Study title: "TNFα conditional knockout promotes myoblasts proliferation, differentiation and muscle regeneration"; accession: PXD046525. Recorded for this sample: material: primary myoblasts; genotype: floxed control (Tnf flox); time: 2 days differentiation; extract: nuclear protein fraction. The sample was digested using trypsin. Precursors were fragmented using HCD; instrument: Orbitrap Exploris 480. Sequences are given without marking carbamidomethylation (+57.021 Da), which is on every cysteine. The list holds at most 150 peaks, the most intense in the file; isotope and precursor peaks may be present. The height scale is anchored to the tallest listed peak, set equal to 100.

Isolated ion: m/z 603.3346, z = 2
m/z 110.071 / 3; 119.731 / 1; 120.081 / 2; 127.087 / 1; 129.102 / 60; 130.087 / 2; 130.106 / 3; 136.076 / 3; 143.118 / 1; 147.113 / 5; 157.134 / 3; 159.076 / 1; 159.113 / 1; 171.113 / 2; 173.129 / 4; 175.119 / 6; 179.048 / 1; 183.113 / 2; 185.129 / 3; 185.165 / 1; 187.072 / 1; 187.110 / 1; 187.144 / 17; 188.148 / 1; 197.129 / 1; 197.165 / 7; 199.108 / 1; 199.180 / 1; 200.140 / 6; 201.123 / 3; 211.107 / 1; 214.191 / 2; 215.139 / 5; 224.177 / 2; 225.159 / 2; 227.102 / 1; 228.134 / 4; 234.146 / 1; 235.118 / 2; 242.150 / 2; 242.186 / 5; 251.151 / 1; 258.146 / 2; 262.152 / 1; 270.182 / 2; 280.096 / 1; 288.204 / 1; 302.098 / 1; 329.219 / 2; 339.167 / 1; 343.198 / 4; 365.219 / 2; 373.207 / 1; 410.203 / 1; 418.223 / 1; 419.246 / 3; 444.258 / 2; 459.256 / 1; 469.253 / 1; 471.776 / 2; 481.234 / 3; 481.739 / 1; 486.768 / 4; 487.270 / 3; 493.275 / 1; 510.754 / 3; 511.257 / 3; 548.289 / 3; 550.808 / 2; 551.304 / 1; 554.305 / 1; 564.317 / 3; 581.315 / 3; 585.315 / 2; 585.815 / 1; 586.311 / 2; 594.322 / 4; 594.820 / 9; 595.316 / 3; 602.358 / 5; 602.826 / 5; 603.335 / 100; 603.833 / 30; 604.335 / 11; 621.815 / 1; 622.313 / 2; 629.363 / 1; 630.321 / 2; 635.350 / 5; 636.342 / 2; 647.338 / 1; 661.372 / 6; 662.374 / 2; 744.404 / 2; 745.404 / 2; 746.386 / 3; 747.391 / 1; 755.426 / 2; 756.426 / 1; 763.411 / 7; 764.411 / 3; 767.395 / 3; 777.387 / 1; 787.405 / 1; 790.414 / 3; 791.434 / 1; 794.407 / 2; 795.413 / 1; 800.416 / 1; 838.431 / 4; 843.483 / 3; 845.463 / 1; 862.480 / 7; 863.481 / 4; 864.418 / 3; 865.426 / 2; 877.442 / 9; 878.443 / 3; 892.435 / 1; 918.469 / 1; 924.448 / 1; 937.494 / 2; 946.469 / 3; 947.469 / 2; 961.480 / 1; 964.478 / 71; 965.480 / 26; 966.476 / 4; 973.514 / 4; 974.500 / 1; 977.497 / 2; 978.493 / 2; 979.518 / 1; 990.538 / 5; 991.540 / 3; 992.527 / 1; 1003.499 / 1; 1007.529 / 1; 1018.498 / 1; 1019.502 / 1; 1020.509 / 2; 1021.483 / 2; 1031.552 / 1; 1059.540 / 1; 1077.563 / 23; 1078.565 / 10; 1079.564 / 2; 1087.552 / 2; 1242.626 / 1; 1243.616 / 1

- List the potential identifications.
  KISSELEMLR 99%

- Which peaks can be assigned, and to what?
  175.119  y1
214.191  a2
224.177  b2-18
225.159  b2-17
242.186  b2
288.204  y2
329.219  b3
419.246  y3
548.289  y4
594.322  parent-18^2+
594.820  parent-17^2+
595.316  parent-17^2+ 13C
603.335  parent^2+
603.833  parent^2+ 13C
604.335  parent^2+ 13C2
661.372  y5
662.374  y5 13C
790.414  y6
877.442  y7
878.443  y7 13C
918.469  b8
946.469  y8-18
947.469  y8-18 13C
964.478  y8
965.480  y8 13C
966.476  y8 13C2
1031.552  b9
1077.563  y9
1078.565  y9 13C
1079.564  y9 13C2

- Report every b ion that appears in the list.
  b2, b3, b8 and b9.

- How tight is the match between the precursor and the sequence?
  Referenced to the computed m/z of 603.3316, the error is +5.0 ppm.